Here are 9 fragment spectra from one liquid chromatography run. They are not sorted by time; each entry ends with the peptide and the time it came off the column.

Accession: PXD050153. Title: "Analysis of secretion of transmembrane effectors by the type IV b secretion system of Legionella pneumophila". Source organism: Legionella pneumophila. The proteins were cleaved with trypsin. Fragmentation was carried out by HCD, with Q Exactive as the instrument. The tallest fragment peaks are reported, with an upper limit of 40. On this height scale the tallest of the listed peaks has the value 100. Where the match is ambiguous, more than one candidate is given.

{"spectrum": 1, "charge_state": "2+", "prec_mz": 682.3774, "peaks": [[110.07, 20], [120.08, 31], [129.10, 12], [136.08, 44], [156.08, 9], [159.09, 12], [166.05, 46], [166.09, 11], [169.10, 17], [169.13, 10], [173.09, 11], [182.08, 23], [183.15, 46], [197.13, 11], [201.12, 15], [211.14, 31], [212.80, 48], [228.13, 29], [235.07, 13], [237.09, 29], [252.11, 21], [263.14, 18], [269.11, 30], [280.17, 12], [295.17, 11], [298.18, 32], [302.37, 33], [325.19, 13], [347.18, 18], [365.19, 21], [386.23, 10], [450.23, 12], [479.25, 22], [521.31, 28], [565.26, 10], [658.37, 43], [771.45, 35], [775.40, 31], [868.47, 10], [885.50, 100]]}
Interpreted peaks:
  182.08 y(1)
  269.11 y(2)
  479.25 y(4)
  252.11 b(2)
  365.19 b(3)
  658.37 b(6)
  771.45 b(7)
  386.23 b(7)^2
  885.50 b(8)
  347.18 b(3)-H2O
  868.47 b(8)-NH3
  169.13 internal-PV-CO
  183.15 internal-LP-CO
  197.13 internal-PV
  201.12 internal-LS
  211.14 internal-LP
  228.13 internal-NL
  280.17 internal-PLS-H2O
  298.18 internal-PLS
  325.19 internal-NLP
  521.31 internal-PPVLN
  110.07 imm(H)
  136.08 imm(Y)
Proposed peptides:
* HNLPPVLNPLSY 0.90
Recorded at 43.4 min

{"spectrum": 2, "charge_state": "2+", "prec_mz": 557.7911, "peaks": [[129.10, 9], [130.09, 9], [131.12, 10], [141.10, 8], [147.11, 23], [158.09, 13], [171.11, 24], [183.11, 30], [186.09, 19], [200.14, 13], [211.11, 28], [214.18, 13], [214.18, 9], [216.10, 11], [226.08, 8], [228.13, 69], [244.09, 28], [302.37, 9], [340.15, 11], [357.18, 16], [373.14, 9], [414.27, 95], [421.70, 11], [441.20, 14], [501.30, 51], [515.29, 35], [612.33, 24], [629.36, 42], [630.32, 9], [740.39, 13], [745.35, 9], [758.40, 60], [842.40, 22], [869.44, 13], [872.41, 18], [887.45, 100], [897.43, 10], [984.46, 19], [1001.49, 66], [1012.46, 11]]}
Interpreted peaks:
  147.11 y(1)
  414.27 y(4)
  501.30 y(5)
  629.36 y(6)
  758.40 y(7)
  887.45 y(8)
  1001.49 y(9)
  228.13 b(2)
  357.18 b(3)
  129.10 y(1)-H2O
  130.09 y(1)-NH3
  612.33 y(6)-NH3
  740.39 y(7)-H2O
  869.44 y(8)-H2O
  984.46 y(9)-NH3
  211.11 b(2)-NH3
  340.15 b(3)-NH3
  200.14 a(2)
  171.11 internal-GI
  216.10 internal-QS
  226.08 internal-NE-H2O
  244.09 internal-NE
  373.14 internal-NEE
Proposed peptides:
* INEEQSPGIK 0.99
Recorded at 12.4 min

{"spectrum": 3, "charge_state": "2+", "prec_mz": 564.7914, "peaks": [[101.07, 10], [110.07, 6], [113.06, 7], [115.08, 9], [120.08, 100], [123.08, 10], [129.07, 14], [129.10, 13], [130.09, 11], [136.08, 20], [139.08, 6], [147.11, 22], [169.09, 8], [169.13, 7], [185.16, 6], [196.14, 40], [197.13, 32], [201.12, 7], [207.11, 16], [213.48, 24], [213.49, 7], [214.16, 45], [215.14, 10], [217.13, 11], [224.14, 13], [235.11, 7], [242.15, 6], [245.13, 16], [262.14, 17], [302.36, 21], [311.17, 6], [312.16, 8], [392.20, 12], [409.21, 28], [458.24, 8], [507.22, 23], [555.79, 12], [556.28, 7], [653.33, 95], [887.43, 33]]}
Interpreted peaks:
  147.11 y(1)
  262.14 y(2)
  409.21 y(3)
  556.28 y(4)
  653.33 y(5)
  887.43 y(7)
  242.15 b(2)
  129.10 y(1)-H2O
  130.09 y(1)-NH3
  224.14 b(2)-H2O
  311.17 b(3)-H2O
  312.16 b(3)-NH3
  458.24 b(4)-H2O
  101.07 a(1)
  214.16 a(2)
  555.79 parent-H2O^2
  201.12 internal-IS
  207.11 internal-SF-CO
  217.13 internal-FP-CO
  235.11 internal-SF
  245.13 internal-FP
  392.20 internal-FPF
  507.22 internal-PFFD
  120.08 imm(F)
Proposed peptides:
* QISFPFFDK 0.99
Recorded at 45.7 min

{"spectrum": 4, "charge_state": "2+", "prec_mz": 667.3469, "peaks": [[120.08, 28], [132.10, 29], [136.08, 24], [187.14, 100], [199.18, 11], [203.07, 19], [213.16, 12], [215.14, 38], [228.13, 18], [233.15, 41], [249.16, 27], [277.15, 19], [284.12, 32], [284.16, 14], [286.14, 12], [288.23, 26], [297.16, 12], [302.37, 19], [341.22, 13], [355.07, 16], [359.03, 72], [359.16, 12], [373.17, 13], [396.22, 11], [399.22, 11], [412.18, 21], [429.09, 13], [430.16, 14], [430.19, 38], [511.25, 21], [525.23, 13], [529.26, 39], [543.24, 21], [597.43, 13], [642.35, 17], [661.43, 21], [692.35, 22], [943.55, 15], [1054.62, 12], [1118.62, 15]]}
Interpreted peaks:
  132.10 y(1)
  233.15 y(2)
  692.35 y(7)
  203.07 b(2)
  359.16 b(4)
  430.19 b(5)
  529.26 b(6)
  642.35 b(7)
  215.14 y(2)-H2O
  284.12 b(3)-H2O
  412.18 b(5)-H2O
  511.25 b(6)-H2O
  228.13 internal-VGA
  286.14 internal-LGD
  341.22 internal-GAVI
  373.17 internal-LGDS
  399.22 internal-ILGD
Proposed peptides:
* DSVGAVILGDSSTL 0.99
Recorded at 44.4 min

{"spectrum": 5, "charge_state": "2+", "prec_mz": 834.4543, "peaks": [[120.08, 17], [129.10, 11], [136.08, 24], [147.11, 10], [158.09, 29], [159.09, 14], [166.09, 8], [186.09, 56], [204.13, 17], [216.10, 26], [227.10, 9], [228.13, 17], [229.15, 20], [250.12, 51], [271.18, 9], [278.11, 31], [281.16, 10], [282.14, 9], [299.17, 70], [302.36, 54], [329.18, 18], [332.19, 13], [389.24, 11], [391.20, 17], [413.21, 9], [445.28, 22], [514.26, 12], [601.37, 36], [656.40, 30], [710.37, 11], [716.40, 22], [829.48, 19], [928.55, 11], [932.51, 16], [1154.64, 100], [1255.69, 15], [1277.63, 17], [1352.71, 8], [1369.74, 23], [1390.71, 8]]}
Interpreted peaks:
  147.11 y(1)
  204.13 y(2)
  332.19 y(3)
  445.28 y(4)
  601.37 y(6)
  716.40 y(7)
  829.48 y(8)
  928.55 y(9)
  1154.64 y(11)
  1255.69 y(12)
  1369.74 y(13)
  186.09 b(2)
  299.17 b(3)
  413.21 b(4)
  514.26 b(5)
  129.10 y(1)-H2O
  1352.71 y(13)-NH3
  281.16 b(3)-H2O
  282.14 b(3)-NH3
  158.09 a(2)
  271.18 a(3)
  216.10 internal-NT
  227.10 internal-PE
  228.13 internal-LN
  329.18 internal-LNT
Proposed peptides:
* NALNTPEVIDGVIQGK 0.99
Recorded at 37.3 min

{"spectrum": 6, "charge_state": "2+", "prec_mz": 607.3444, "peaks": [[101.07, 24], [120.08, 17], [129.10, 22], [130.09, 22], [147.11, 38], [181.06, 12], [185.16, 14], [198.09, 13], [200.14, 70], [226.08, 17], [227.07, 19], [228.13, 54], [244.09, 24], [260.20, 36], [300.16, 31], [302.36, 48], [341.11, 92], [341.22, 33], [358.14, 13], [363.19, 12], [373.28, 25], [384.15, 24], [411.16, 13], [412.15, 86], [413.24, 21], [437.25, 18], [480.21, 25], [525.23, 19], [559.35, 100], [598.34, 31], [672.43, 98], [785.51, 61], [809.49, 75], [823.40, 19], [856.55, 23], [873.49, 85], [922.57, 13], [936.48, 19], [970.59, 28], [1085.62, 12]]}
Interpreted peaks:
  147.11 y(1)
  260.20 y(2)
  373.28 y(3)
  559.35 y(5)
  672.43 y(6)
  785.51 y(7)
  856.55 y(8)
  970.59 y(9)
  1085.62 y(10)
  244.09 b(2)
  358.14 b(3)
  129.10 y(1)-H2O
  130.09 y(1)-NH3
  226.08 b(2)-H2O
  227.07 b(2)-NH3
  341.11 b(3)-NH3
  411.16 b(4)-H2O
  412.15 b(4)-NH3
  525.23 b(5)-NH3
  823.40 b(8)-H2O
  936.48 b(9)-H2O
  101.07 a(1)
  598.34 parent-H2O^2
  300.16 internal-LGE
  413.24 internal-LLGE
Proposed peptides:
* QDNALLGELLK 0.99
Recorded at 42.6 min

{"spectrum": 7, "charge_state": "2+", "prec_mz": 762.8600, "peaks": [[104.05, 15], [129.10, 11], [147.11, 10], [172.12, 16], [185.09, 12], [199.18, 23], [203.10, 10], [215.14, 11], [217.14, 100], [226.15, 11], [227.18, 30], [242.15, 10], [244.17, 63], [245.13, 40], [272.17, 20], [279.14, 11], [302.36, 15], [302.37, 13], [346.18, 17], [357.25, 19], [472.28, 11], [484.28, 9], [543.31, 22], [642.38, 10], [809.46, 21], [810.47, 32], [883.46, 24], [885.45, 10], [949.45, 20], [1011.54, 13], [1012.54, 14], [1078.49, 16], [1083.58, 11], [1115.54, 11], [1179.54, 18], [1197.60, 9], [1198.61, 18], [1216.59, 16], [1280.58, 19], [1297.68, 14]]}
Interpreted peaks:
  147.11 y(1)
  244.17 y(2)
  357.25 y(3)
  472.28 y(4)
  543.31 y(5)
  642.38 y(6)
  949.45 y(8)
  1078.49 y(9)
  1179.54 y(10)
  1280.58 y(11)
  245.13 b(2)
  346.18 b(3)
  129.10 y(1)-H2O
  226.15 y(2)-H2O
  885.45 y(8)-CH4SO
  1115.54 y(10)-CH4SO
  1216.59 y(11)-CH4SO
  217.14 a(2)
  185.09 internal-TT-H2O
  203.10 internal-TT
  215.14 internal-LT
  104.05 imm(M)
Proposed peptides:
* MLTTEC[Carbamidomethyl]M[Oxidation]VADLPK 0.99
Recorded at 27.6 min

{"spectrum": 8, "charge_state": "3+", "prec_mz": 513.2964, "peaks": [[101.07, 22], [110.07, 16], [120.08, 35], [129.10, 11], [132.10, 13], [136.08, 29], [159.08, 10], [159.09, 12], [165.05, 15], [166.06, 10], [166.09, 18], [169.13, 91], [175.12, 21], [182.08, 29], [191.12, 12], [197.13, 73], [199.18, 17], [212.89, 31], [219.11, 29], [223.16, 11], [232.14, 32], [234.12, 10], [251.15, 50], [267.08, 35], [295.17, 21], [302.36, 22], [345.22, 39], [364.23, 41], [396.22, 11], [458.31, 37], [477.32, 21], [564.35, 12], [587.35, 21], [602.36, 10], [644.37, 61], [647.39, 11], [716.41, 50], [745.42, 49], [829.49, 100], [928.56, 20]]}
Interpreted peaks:
  175.12 y(1)
  232.14 y(2)
  345.22 y(3)
  458.31 y(4)
  587.35 y(5)
  644.37 y(6)
  745.42 y(7)
  251.15 b(2)
  364.23 b(3)
  477.32 b(4)
  564.35 b(5)
  647.39 b(6)-H2O
  223.16 a(2)
  101.07 imm(Q)
  110.07 imm(H)
Proposed peptides:
* LHILSTQTGELLGR 0.99
Recorded at 32.9 min

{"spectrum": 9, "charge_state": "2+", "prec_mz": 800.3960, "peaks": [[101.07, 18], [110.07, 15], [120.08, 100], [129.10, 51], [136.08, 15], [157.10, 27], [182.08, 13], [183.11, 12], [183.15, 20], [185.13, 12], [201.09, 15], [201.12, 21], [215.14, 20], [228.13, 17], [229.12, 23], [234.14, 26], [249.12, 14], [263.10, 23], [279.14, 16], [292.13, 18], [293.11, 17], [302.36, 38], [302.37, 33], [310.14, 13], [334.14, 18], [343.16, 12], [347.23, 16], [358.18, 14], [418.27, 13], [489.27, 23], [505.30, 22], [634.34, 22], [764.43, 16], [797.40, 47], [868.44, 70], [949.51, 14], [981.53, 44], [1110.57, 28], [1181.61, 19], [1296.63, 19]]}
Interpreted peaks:
  234.14 y(2)
  347.23 y(3)
  418.27 y(4)
  505.30 y(5)
  634.34 y(6)
  797.40 y(7)
  868.44 y(8)
  981.53 y(9)
  1110.57 y(10)
  1181.61 y(11)
  1296.63 y(12)
  157.10 b(2)
  129.10 a(2)
  183.11 internal-LS-H2O
  185.13 internal-LA
  201.09 internal-AE
  201.12 internal-LS
  263.10 internal-FD
  293.11 internal-YE
  334.14 internal-FDA
  120.08 imm(F)
  136.08 imm(Y)
Proposed peptides:
* GVFDAELAYESALSK 0.90
Recorded at 42.4 min